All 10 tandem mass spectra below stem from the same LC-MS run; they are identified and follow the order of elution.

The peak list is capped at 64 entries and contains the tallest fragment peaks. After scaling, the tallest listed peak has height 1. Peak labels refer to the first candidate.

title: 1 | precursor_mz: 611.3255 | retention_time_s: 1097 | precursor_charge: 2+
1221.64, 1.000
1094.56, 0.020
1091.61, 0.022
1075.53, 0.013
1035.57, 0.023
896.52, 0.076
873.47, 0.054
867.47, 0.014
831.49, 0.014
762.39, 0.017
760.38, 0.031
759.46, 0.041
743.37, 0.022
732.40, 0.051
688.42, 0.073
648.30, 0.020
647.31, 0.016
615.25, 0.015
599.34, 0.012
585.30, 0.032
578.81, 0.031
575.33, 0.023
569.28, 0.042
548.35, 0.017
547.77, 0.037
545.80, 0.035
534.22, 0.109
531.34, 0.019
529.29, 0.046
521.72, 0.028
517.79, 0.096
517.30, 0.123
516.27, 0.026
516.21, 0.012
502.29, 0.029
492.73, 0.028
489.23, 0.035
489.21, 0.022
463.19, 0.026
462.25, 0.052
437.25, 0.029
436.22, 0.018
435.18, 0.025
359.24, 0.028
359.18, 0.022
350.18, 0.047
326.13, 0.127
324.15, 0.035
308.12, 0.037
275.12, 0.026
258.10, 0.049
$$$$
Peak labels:
462.25	y4+
575.33	y5+
688.42	y6+
759.46	y7+
896.52	y8+
517.30	y9++
545.80	y10++
326.13	b3+
463.19	b4+
534.22	b5+
647.31	b6+
324.15	b6++
760.38	b7+
873.47	b8+
437.25	b8++
1075.53	b10+
308.12	b3-H2O+
516.21	b5-H2O+
732.40	a7+
1221.64	precursor+
Proposed peptides:
#1 MGHHALILSDK (prob. 99%)

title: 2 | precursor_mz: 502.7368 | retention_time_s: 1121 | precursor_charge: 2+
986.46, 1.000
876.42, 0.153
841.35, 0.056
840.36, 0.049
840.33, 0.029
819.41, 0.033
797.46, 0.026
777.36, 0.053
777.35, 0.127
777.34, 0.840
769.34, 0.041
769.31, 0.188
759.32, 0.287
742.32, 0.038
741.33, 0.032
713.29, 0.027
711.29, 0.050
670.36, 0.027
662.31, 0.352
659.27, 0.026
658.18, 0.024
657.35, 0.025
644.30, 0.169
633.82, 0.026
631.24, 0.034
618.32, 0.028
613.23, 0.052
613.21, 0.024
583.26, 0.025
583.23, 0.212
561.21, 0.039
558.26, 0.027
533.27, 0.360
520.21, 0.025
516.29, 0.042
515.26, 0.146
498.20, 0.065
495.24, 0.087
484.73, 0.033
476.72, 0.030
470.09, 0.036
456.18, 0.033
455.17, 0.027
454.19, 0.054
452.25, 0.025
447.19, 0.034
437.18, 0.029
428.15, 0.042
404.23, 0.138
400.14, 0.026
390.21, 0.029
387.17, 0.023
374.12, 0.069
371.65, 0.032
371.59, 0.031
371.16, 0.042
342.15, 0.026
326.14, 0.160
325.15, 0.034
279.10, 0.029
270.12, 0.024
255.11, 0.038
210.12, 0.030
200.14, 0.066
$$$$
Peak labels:
404.23	y3+
533.27	y4+
662.31	y5+
777.34	y6+
876.42	y7+
515.26	y4-H2O+
644.30	y5-H2O+
759.32	y6-H2O+
210.12	b2-H2O+
325.15	b3-H2O+
326.14	b3-NH3+
454.19	b4-H2O+
455.17	b4-NH3+
583.23	b5-H2O+
769.31	b6-H2O+
840.36	b7-H2O+
200.14	a2+
374.12	internal DEE
Proposed peptides:
#1 QVDEEWAK (prob. 99%)

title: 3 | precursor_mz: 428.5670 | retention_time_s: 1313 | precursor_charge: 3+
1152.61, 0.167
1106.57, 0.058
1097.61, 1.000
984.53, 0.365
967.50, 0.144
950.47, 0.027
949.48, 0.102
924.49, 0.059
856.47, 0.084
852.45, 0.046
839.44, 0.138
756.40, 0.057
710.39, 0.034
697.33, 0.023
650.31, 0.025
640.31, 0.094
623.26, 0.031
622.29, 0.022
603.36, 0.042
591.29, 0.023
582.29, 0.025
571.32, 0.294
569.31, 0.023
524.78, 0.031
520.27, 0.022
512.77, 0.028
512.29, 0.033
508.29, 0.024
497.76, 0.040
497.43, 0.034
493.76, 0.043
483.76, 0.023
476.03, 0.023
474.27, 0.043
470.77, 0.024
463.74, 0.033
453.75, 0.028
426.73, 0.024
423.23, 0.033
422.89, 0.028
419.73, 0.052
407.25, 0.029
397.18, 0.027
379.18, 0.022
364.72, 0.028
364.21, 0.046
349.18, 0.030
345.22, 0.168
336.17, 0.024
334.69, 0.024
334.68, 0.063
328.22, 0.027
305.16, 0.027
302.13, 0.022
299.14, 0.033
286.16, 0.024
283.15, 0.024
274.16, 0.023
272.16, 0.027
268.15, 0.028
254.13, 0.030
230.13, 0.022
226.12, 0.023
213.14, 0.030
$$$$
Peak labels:
345.22	y3+
474.27	y4+
571.32	y5+
286.16	y5++
364.21	y6++
856.47	y7+
984.53	y8+
1097.61	y9+
710.39	y6-NH3+
839.44	y7-NH3+
419.73	y7-H2O++
967.50	y8-NH3+
483.76	y8-H2O++
422.89	precursor-NH3+++
Proposed peptides:
#1 WLQERPEVAR (prob. 99%)

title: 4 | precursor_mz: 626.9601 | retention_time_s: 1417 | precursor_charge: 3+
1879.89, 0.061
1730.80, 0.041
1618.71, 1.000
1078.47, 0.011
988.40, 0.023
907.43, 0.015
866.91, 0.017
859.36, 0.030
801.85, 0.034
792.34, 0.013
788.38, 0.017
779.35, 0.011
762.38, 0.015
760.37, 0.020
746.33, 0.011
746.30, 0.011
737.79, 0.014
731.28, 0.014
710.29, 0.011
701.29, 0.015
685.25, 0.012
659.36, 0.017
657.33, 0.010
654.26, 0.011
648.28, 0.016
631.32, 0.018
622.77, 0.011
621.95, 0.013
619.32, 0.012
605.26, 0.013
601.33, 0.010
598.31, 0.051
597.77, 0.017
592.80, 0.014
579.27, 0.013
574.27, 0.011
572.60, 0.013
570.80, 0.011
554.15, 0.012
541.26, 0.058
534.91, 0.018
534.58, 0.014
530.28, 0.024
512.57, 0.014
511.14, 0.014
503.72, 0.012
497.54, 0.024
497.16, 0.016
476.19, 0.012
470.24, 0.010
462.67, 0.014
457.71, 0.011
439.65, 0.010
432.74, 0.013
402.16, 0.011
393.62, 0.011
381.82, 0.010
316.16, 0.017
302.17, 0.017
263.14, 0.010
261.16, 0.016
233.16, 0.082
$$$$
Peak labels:
541.26	y4+
701.29	y5+
859.36	y7+
988.40	y8+
1618.71	y13+
261.16	b2+
233.16	a2+
Proposed peptides:
#1 FLPDRYVEGTC(cam)PHC(cam)K (prob. 90%)

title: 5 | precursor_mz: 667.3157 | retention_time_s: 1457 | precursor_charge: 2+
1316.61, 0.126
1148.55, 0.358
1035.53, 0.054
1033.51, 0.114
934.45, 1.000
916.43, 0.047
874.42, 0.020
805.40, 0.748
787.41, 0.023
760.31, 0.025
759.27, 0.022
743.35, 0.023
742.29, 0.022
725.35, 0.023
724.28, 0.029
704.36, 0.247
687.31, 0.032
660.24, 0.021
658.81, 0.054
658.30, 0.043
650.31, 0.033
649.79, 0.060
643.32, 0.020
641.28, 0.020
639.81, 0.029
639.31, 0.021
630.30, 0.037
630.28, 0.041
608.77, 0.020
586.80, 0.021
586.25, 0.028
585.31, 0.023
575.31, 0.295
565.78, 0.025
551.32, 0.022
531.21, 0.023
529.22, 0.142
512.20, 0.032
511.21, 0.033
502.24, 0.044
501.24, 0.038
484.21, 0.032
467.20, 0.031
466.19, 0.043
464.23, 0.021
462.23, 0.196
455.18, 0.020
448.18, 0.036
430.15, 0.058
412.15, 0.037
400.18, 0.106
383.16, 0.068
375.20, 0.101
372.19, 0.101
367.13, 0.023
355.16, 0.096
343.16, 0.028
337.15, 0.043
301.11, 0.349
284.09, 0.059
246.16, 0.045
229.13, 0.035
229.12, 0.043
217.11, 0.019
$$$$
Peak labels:
246.16	y2+
375.20	y3+
462.23	y4+
575.31	y5+
704.36	y6+
805.40	y7+
934.45	y8+
1033.51	y9+
1148.55	y10+
301.11	b3+
400.18	b4+
529.22	b5+
630.28	b6+
229.13	y2-NH3+
916.43	y8-H2O+
565.78	y10-H2O++
630.30	y11-NH3++
284.09	b3-NH3+
383.16	b4-NH3+
511.21	b5-H2O+
512.20	b5-NH3+
742.29	b7-NH3+
372.19	a4+
658.30	precursor-H2O++
658.81	precursor-NH3++
229.12	internal VE
343.16	internal QDV
Proposed peptides:
#1 GQDVETELSEAR (prob. 99%)

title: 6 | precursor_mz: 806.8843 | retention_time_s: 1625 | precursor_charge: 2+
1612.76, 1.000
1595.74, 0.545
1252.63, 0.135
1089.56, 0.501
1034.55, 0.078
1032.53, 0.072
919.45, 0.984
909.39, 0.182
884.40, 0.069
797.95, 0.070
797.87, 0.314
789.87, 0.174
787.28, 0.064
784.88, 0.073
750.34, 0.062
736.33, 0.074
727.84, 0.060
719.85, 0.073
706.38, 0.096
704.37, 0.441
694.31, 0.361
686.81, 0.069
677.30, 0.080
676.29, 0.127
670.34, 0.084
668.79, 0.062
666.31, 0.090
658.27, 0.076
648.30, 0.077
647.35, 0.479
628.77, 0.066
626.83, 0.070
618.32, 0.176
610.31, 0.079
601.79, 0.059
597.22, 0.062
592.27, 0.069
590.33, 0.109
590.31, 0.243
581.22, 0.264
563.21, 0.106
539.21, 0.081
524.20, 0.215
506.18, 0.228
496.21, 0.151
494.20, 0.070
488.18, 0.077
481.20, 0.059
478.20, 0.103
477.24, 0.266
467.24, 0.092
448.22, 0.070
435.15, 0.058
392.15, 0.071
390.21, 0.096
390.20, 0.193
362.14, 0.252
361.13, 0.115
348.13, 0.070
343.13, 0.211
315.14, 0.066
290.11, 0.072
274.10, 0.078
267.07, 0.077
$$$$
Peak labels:
390.21	y3+
477.24	y4+
590.33	y5+
647.35	y6+
704.37	y7+
919.45	y9+
1032.53	y10+
1089.56	y11+
1252.63	y12+
626.83	y12++
670.34	y13++
727.84	y14++
274.10	b3+
361.13	b4+
524.20	b5+
581.22	b6+
694.31	b7+
909.39	b9+
618.32	y12-NH3++
343.13	b4-H2O+
506.18	b5-H2O+
563.21	b6-H2O+
676.29	b7-H2O+
496.21	a5+
666.31	a7+
797.87	precursor-H2O++
1612.76	precursor+
448.22	internal YGLN
Proposed peptides:
#1 SADSYGLNTGGLSTNR (prob. 99%)

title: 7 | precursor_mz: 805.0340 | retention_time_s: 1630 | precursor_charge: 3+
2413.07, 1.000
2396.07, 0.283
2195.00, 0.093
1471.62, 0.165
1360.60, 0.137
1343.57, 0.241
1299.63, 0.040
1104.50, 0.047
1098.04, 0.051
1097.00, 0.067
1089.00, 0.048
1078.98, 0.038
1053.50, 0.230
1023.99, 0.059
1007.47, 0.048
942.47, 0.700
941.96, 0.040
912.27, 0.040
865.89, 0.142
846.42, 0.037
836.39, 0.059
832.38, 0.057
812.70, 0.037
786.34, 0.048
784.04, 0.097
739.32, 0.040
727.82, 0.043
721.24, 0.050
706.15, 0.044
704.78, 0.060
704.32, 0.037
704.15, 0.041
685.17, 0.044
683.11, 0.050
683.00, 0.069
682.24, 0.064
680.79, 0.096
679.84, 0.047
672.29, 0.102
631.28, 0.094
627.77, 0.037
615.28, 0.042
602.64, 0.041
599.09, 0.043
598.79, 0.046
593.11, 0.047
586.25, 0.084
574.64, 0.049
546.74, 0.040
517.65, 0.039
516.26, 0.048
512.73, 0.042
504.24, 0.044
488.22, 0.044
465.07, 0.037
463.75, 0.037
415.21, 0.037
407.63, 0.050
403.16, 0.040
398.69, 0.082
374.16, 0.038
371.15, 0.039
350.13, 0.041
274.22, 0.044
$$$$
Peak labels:
415.21	y3+
516.26	y4+
631.28	y5+
942.47	y8+
865.89	y15++
1097.00	y19++
1343.57	b12+
672.29	b12++
1471.62	b13+
1053.50	y9-NH3+
2413.07	precursor+
Proposed peptides:
#1 GYM(ox)TTIHSYTGDQPTLDTMHK (prob. 90%)

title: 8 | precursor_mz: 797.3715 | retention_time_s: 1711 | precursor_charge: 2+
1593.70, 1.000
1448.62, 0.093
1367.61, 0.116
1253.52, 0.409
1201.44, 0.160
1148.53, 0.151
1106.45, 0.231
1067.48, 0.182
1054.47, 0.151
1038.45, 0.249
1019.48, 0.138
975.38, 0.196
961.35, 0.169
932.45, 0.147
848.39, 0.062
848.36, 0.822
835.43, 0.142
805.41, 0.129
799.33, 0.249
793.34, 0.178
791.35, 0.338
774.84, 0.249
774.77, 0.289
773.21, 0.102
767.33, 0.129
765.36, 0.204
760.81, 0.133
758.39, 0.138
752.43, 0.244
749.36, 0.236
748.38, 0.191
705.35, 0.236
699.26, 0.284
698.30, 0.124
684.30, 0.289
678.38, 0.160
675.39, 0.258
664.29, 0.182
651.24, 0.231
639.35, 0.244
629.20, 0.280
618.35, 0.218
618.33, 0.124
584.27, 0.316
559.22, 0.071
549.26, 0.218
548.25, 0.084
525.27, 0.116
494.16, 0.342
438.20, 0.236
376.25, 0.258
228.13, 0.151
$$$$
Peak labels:
548.25	y5+
791.35	y7+
848.36	y8+
1106.45	y10+
1253.52	y11+
228.13	b2+
Proposed peptides:
#1 VQLFEEGQDPSGC(cam)K (prob. 90%)

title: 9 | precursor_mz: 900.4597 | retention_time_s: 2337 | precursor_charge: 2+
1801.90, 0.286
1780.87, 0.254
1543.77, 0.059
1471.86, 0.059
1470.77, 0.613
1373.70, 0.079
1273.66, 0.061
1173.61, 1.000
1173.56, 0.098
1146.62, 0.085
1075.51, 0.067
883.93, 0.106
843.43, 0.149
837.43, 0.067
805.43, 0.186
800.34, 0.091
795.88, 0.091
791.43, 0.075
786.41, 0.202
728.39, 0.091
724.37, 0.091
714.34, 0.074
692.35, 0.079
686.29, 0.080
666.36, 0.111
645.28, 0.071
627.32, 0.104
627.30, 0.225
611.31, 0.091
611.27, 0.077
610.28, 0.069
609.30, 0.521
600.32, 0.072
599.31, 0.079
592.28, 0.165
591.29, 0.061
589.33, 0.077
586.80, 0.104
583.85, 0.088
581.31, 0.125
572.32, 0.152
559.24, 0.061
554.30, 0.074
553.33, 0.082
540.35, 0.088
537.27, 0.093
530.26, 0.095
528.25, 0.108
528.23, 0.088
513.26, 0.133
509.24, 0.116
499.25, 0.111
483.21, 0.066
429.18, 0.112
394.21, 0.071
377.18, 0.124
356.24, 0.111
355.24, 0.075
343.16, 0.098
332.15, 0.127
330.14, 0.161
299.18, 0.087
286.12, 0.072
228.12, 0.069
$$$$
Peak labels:
692.35	y7+
805.43	y8+
1173.61	y12+
1373.70	y14+
1470.77	y15+
786.41	y16++
843.43	y17++
330.14	b3+
528.25	b5+
627.30	b6+
724.37	b7+
530.26	y11-NH3++
609.30	b6-H2O+
610.28	b6-NH3+
Proposed peptides:
#1 NNTPTVPAAELAFGNGAR (prob. 99%)

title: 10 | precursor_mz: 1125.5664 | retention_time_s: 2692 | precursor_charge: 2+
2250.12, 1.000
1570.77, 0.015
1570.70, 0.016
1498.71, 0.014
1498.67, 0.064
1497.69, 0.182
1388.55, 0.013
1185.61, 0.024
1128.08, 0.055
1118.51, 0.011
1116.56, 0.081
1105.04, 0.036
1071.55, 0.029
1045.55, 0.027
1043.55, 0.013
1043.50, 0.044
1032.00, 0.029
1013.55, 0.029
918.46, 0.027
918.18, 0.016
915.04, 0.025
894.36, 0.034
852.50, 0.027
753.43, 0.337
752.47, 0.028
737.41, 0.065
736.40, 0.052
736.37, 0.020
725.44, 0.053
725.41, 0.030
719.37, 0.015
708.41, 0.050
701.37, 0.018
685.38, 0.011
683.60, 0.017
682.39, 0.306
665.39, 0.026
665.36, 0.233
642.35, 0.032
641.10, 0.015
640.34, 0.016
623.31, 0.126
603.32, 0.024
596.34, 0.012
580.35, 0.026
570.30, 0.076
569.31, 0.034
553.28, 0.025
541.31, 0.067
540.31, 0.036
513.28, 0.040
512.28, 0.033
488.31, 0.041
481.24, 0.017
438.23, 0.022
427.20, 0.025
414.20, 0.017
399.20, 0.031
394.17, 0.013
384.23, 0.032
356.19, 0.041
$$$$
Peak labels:
918.46	y8+
1497.69	y13+
384.23	b4+
569.31	b6+
682.39	b7+
753.43	b8+
1032.00	y19-NH3++
481.24	b5-NH3+
665.36	b7-NH3+
736.40	b8-NH3+
541.31	a6+
1116.56	precursor-H2O++
2250.12	precursor+
Proposed peptides:
#1 GINVNAIAPGYFDTNNTEALR (prob. 90%)

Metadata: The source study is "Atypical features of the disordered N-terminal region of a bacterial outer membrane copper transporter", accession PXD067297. Origin (species): Caulobacter vibrioides NA1000. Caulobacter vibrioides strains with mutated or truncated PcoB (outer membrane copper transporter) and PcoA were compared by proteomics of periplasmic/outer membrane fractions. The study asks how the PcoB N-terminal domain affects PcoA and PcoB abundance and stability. Sample details: strain: NA1000; medium: PYE. Peptides were produced with trypsin as the protease. The peptides were measured on timsTOF Pro.